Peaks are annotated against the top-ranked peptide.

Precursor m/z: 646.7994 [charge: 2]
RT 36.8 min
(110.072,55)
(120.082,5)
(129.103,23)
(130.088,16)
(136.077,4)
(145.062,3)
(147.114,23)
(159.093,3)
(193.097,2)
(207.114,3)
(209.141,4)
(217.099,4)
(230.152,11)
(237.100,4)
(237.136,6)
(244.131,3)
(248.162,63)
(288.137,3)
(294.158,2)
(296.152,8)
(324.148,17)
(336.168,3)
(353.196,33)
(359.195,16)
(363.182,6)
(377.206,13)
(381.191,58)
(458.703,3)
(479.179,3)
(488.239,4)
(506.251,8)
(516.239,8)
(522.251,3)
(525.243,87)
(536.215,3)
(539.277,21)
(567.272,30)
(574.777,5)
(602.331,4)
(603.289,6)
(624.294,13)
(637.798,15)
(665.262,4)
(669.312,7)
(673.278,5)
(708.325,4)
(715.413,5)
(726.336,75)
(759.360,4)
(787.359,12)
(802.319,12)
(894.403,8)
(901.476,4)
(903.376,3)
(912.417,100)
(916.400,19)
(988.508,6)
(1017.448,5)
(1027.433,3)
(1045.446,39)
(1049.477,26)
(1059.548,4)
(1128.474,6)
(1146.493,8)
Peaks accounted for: H immonium (110.072), y1-H2O (129.103), y1-NH3 (130.088), Y immonium (136.077), b2 (145.062), y1 (147.114), W immonium (159.093), int VH-CO (209.141), y2-H2O (230.152), int VH (237.136), b3 (244.131), y2 (248.162), int GVH (294.158), int HW-CO (296.152), int HW (324.148), a4 (353.196), y3-H2O (359.195), b4-H2O (363.182), y3 (377.206), b4 (381.191), b8^2 (458.703), int GYEE (479.179), y4-H2O (488.239), y4 (506.251), y8-H2O^2 (516.239), y8^2 (525.243), int WGYE (536.215), a5 (539.277), b5 (567.272), y9^2 (574.777), y10^2 (603.289), b6 (624.294), precursor-H2O^2 (637.798), y5 (669.312), y6-H2O (708.325), y6 (726.336), a7 (759.360), b7 (787.359), y7-H2O (894.403), y7 (912.417), b8 (916.400), a9 (1017.448), b9-H2O (1027.433), b9 (1045.446), y8 (1049.477), b10-H2O (1128.474), b10 (1146.493)
Ranked matches:
* SGVHWGYEETK	99%
Modifications: none | Formula: C58H81N15O19 | Calculated mass: 1291.5833 Da | Share of listed intensity explained: 92%

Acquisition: Sample organism: Homo sapiens. Fragmentation = HCD.